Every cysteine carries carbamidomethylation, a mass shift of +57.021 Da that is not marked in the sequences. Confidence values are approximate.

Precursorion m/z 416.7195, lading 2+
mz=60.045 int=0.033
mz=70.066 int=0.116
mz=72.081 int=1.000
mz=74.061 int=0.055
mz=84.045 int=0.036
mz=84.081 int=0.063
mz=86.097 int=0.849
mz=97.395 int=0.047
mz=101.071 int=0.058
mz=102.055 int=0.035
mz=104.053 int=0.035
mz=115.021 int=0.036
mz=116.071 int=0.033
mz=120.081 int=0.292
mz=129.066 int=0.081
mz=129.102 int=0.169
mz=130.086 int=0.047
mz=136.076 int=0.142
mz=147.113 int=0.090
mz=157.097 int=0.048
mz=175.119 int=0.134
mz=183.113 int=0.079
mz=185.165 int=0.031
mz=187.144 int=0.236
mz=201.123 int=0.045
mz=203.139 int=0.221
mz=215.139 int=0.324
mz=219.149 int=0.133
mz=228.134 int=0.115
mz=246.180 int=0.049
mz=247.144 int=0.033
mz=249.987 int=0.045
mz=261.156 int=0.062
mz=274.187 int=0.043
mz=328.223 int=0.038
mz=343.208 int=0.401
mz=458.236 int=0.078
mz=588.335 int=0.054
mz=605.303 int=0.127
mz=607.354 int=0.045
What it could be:
1. AGVFDPAR	95%
Monoisotopic mass: 831.4239 Da; Error: +0.7 ppm; Bonds covered: 5 of 7; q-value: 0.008; Protein: Malate dehydrogenase (PLOB_00047533, A0ABN8PVY9); Species: Porites lobata; Neutral mass: 831.424 Da
Ions assigned: y1 +R (175.119), y3 +PA (343.208), y4 +D (458.236), y5 +F (605.303), b2 +AG (129.066), b3 +V (228.134), a2 (101.071), internal GV-CO (129.102), internal GV (157.097), internal VF-CO (219.149), internal VF (247.144), Imm-P (70.066), Imm-V (72.081), Imm-F (120.081)

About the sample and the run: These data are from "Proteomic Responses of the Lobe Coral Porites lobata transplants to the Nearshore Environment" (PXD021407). The sample was sourced from Porites lobata. Experimental condition: material: coral fragment; extract: host S9 post-mitochondrial protein fraction, tryptic digest. The protease here was trypsin. How were the spectra acquired? On Q Exactive, using HCD.